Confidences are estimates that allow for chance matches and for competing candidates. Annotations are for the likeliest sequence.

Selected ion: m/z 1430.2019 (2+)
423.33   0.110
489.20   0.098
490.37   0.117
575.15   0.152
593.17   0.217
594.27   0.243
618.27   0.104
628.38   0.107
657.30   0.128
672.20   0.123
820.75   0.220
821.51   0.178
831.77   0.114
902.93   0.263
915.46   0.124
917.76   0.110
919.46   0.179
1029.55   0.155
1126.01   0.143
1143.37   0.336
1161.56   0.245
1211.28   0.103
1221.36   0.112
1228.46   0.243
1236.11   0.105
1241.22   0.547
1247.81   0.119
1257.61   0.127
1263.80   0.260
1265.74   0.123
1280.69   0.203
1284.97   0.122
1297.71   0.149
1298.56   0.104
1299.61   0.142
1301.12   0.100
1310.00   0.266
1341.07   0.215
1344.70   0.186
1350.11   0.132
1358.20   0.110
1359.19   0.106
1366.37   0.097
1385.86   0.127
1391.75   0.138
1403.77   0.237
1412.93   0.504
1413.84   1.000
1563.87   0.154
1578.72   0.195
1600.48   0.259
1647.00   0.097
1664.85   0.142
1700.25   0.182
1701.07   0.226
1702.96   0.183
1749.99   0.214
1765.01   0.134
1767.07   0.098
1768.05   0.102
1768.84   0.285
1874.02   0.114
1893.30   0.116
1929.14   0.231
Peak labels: 1265.74 is y12, 1700.25 is y15, 1297.71 is b11, 1247.81 is y12-H2O, 1385.86 is y13-NH3, 1029.55 is b9-H2O, 1280.69 is b11-NH3, 1664.85 is b14-NH3, 1765.01 is b15-H2O, 820.75 is y7 or b7, 1298.56 is b11 isotope, 1701.07 is y15 isotope
Rank 1: ENHPDVQINLHC(cam)HSTTGVTMVTLQK
Estimated probability: 90%
Formula: C120H195N37O40S2; Matched intensity: 16%; Bond coverage: 3 of 24; Protein match: Oxaloacetate decarboxylase (H641_04583, U1FCV3); Species: Cutibacterium granulosum; Measured neutral mass: 2858.389 Da

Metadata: The sample was taken from Cutibacterium granulosum DSM 20700. Proteolytic enzyme: trypsin. The measurements used Orbitrap Fusion Lumos as the mass spectrometer and CID for fragmentation. Fragments were measured at unit resolution, so match them within 0.5 m/z.